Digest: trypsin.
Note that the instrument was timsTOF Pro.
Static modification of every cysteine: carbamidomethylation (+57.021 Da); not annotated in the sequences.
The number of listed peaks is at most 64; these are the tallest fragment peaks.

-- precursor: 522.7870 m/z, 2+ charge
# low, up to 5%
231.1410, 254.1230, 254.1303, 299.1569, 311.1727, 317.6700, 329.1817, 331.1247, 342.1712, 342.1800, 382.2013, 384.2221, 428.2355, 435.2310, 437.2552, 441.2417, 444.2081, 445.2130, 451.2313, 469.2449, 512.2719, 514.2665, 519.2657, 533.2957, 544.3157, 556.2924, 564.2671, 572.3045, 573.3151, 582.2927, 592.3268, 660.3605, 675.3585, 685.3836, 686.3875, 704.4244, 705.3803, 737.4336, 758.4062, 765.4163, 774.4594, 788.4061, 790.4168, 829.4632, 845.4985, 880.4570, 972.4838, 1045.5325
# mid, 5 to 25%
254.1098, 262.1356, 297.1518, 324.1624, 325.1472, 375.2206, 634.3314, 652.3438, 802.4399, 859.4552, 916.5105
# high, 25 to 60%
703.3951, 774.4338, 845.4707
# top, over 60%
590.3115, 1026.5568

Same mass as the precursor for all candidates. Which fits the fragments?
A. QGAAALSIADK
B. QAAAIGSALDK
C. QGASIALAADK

Choose B, QAAAIGSALDK.

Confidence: 0.99
Ion assignments: 262.1356 y2 | 375.2206 y3 | 533.2957 y5 | 590.3115 y6 | 703.3951 y7 | 774.4338 y8 | 845.4707 y9 | 916.5105 y10 | 342.1800 b4 | 572.3045 y6-H2O | 685.3836 y7-H2O | 254.1098 b3-NH3 | 324.1624 b4-H2O | 325.1472 b4-NH3 | 437.2552 b5-H2O | 582.2927 b7-NH3 | 652.3438 b8-H2O | 765.4163 b9-H2O | 880.4570 b10-H2O | 514.2665 precursor-NH3^2+ | 329.1817 int. AIGS